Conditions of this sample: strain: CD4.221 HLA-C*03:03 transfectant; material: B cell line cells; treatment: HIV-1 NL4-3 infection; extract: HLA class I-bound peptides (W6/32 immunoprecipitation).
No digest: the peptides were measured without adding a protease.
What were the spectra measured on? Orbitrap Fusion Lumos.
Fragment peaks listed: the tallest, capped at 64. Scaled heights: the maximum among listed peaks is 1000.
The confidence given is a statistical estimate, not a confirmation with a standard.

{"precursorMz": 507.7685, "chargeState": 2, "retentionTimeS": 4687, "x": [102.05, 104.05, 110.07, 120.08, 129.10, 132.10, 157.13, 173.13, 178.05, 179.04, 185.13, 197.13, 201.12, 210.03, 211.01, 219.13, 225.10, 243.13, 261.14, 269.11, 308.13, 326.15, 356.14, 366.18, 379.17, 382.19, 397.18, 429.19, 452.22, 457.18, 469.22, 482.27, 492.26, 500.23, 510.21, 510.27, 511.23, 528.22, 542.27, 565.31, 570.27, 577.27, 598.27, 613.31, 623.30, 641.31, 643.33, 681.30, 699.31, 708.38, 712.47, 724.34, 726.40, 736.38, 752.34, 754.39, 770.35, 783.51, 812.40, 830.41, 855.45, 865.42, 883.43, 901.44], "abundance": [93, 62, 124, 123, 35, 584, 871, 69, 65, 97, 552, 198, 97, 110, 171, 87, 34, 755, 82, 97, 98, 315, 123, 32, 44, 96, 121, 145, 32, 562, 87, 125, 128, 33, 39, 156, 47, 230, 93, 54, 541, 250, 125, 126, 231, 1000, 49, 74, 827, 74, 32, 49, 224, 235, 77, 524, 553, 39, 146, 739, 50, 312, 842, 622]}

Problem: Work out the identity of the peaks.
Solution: 132.10: y1, 261.14: y2, 830.41: y7, 901.44: y8, 185.13: b2, 510.27: b5, 641.31: b6, 754.39: b7, 883.43: b8, 243.13: y2-18, 812.40: y7-18, 492.26: b5-18, 623.30: b6-18, 736.38: b7-18, 865.42: b8-18, 157.13: a2, 482.27: a5, 613.31: a6, 225.10: SH internal, 269.11: HM internal, 308.13: TSH-18 internal, 326.15: TSH internal, 356.14: SHM internal, 382.19: HML internal, 397.18: ATSH internal, 457.18: TSHM internal, 469.22: SHML internal, 511.23: HMLE internal, 102.05: E immonium, 104.05: M immonium, 110.07: H immonium

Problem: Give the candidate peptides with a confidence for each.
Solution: LATSHMLEL [secure]

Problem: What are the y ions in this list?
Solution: y1, y2, y7 and y8.